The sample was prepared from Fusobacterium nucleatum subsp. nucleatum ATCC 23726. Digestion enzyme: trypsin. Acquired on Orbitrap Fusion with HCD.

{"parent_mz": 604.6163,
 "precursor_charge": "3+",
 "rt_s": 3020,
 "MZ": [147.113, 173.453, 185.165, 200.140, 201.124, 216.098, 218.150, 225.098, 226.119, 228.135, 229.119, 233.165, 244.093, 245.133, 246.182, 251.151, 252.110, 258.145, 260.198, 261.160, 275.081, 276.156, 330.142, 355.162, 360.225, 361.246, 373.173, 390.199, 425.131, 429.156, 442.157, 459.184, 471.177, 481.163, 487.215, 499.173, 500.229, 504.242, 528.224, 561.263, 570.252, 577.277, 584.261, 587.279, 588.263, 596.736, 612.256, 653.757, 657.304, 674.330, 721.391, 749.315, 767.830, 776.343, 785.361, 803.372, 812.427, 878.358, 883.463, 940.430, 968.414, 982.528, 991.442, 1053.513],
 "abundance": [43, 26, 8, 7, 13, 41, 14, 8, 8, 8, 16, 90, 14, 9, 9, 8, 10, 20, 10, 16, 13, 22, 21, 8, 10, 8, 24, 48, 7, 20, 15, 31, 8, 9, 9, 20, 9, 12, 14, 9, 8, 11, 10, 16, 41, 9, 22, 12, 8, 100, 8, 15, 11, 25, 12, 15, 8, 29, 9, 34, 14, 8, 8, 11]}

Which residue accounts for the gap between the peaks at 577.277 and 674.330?
The residue mass of proline (P) is 97.053, which matches the gap of 97.053.

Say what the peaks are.
m/z 674.330: y6
m/z 233.165: a2
m/z 147.113: y1
m/z 940.430: y8
m/z 776.343: y13++
m/z 499.173: int. NC(+57.02)SH
m/z 429.156: int. PGC(+57.02)N
m/z 587.279: y10-NH3++
m/z 261.160: b2
m/z 803.372: y7
m/z 528.224: int. PGC(+57.02)NV
m/z 785.361: y7-H2O
m/z 577.277: y5
m/z 767.830: y13-NH3++
m/z 1053.513: y9
m/z 360.225: y3
m/z 246.182: y2
m/z 657.304: y6-NH3

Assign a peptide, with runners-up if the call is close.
{"FLNC(+57.02)SHIHEPGC(+57.02)NVK": "near certain, 99%"}

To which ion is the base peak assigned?
What appears at m/z 674.330 is y6, namely the last 6 residues (PGCNVK), charge 1+.

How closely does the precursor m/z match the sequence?
Theory gives m/z 604.6154; the error is then +1.5 ppm.

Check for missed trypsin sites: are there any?
Missed sites: 0.

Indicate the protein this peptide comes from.
Small ribosomal subunit biogenesis GTPase RsgA (rsgA, Q8R685), residues 243 to 257.